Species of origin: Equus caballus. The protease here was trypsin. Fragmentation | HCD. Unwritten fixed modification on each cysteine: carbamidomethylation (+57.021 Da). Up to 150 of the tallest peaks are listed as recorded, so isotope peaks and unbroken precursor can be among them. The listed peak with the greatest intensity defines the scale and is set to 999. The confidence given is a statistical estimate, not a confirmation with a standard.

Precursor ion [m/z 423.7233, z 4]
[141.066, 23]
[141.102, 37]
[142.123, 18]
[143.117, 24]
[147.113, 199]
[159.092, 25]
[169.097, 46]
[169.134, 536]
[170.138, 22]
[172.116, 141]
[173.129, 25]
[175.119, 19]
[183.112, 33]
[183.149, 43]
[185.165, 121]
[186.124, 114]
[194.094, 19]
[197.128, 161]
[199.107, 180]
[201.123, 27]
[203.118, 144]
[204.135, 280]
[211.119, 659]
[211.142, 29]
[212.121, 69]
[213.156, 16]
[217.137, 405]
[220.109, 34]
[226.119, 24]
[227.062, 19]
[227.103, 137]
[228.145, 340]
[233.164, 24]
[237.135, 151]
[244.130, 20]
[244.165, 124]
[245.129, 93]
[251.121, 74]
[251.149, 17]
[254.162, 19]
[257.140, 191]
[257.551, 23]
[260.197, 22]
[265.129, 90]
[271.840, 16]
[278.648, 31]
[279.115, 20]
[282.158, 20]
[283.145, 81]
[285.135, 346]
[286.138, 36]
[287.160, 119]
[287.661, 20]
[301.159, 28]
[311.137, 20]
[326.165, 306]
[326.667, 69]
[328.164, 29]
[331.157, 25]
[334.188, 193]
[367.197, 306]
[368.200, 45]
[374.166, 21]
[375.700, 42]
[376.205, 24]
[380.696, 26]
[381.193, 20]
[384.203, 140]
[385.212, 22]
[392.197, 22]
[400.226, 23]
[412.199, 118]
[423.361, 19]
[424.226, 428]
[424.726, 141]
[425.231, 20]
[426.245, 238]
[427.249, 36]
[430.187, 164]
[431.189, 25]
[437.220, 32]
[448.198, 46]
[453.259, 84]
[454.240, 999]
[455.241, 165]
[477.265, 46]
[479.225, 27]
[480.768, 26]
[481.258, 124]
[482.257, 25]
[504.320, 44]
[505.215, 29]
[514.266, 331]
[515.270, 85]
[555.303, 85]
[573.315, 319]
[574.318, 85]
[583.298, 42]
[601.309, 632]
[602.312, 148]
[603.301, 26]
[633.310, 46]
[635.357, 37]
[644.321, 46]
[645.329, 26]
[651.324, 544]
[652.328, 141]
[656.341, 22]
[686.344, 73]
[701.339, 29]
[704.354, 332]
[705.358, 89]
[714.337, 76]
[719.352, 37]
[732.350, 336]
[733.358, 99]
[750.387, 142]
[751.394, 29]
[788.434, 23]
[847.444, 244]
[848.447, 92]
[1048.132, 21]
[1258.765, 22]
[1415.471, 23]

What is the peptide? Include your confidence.
ARPEFMLPVHFYGK
Estimated confidence: 0.99

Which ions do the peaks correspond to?
b4 454.240
b2-NH3 211.119
b5 601.309
y5 651.324
internal PV-CO 169.134
internal ML-CO 217.137
internal HF 285.135
b2 228.145
b6 732.350
a6 704.354
y4 514.266
a5 573.315
y5++ 326.165
y3 367.197
y2 204.135
y7 847.444
a4 426.245
y1 147.113
internal PVH 334.188
internal HF-CO 257.140
internal PE-CO 199.107
b4 M+1 455.241
internal PV 197.128
internal VH 237.135
b5 M+1 602.312
y6 750.387
y5 M+1 652.328
internal VHF 384.203
internal PE 227.103
internal PVHF 481.258
y2-H2O 186.124
b6 M+1 733.358
internal ML 245.129
y7 M+1 848.447
a6 M+1 705.358
a5 M+1 574.318
y4 M+1 515.270
internal FY-CO 283.145
b6-H2O 714.337
internal FM-CO 251.121
y5++ M+1 326.667
b2-NH3 M+1 212.121
internal HFY 448.198
internal PVHFY 644.321
y3 M+1 368.200
internal LP-CO 183.149
b5-H2O 583.298
y6++ 375.700
internal HF M+1 286.138
a4 M+1 427.249
y6 M+1 751.394
internal PVHFYG 701.339
internal LP 211.142
internal PEFM 505.215
b5++ 301.159
internal PVHFY M+1 645.329
y8++ 480.768
y6++ M+1 376.205
internal FML 392.197
internal PV-CO M+1 170.138
internal FM 279.115
internal FY 311.137
internal RP 254.162

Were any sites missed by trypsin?
Count: 0.